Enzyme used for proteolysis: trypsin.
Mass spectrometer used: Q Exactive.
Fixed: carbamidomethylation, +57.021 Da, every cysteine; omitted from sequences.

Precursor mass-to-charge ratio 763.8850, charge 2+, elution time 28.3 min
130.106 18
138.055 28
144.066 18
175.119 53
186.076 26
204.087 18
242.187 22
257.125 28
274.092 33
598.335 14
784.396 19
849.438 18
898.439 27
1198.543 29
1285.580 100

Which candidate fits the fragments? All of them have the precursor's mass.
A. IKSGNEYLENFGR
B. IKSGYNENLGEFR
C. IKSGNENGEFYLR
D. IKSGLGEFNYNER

The answer is C. Matching the b and y ions to the spectrum gives 5 for A, 4 for B, 7 for C and 4 for D.

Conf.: 0.99
Assigned peaks:
175.119,y1
242.187,b2
598.335,y4
784.396,y6
898.439,y7
1198.543,y10
1285.580,y11